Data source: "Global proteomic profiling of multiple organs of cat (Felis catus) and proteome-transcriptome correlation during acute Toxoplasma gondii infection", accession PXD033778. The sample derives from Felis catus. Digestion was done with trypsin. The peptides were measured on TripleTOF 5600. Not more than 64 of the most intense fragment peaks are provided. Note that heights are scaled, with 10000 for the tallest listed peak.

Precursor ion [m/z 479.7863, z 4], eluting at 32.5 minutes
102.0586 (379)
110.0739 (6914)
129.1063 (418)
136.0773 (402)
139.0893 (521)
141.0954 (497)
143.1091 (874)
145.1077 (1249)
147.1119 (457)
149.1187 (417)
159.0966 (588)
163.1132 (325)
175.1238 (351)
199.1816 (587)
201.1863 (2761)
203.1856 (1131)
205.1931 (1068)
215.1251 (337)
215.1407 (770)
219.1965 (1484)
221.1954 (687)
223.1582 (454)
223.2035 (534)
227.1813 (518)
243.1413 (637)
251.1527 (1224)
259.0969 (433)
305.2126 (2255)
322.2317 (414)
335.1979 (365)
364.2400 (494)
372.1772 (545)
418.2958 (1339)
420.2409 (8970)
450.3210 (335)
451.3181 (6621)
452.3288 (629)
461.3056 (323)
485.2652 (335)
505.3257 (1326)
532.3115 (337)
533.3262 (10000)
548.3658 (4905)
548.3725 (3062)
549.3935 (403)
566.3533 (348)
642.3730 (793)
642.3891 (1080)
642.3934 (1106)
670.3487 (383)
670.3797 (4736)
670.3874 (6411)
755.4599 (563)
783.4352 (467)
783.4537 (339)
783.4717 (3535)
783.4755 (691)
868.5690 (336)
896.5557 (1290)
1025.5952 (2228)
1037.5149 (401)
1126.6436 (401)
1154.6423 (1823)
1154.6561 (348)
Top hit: (+304.21)-DLHLLEEITPK(+304.21), confident, 99%
Monoisotopic mass: 1915.1240 Da | Mass error: -4.1 ppm | Matched intensity: 60% | Backbone bonds with an ion: 9 of 10 | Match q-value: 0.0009 | Source protein: Utrophin (UTRN, A0ABI7X2K6)
Fragment assignments: 533.3262 [b2], 420.2409 [b1], 110.0739 [immonium H], 451.3181 [y1], 670.3797 [b3], 783.4717 [b4], 548.3725 [y2], 305.2126 [whole tag], 1025.5952 [b6], 1154.6423 [b7], 505.3257 [a2], 896.5557 [b5], 251.1527 [internal LH], 642.3891 [a3], 215.1407 [internal IT], 372.1772 [internal LEE], 223.1582 [internal LH-CO], 1126.6436 [a7], 485.2652 [internal LLEE]